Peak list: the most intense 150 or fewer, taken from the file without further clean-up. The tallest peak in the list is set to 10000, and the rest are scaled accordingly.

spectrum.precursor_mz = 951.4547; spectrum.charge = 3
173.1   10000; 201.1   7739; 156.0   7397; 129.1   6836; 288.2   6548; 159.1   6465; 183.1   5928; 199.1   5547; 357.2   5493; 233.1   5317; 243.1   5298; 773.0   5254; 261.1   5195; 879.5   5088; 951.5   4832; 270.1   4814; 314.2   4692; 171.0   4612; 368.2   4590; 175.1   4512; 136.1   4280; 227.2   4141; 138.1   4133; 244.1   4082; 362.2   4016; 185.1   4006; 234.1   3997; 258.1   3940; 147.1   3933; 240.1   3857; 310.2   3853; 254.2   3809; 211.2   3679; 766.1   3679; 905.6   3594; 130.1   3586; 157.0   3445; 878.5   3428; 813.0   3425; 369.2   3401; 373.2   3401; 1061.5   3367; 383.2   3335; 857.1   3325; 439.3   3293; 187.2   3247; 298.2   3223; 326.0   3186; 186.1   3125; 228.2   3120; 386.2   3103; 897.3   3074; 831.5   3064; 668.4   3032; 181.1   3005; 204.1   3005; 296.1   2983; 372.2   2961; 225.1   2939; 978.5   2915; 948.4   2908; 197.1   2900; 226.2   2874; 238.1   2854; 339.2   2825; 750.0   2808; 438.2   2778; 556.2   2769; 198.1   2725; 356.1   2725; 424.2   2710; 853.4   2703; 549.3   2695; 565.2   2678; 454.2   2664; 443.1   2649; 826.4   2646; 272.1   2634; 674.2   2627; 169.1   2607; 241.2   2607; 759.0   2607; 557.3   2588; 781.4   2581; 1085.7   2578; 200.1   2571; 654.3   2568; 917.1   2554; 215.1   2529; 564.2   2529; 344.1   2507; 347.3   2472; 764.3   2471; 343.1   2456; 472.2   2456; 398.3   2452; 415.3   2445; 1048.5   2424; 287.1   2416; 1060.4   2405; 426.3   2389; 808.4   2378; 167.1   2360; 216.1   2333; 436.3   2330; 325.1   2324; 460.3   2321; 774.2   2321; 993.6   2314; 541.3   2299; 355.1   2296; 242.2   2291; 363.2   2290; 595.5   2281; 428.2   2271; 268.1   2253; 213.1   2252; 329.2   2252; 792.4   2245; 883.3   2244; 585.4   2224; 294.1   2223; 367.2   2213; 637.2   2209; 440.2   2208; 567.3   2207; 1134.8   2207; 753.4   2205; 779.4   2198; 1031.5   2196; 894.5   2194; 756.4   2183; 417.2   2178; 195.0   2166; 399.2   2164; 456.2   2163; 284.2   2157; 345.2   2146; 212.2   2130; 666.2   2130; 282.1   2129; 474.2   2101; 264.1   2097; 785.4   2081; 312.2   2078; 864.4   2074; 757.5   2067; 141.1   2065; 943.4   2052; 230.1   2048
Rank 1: no reliable match

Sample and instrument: Sample source (organism): Mus musculus. Instrument | Orbitrap Fusion Lumos. Low-resolution MS/MS; allow 0.5 m/z on fragment masses.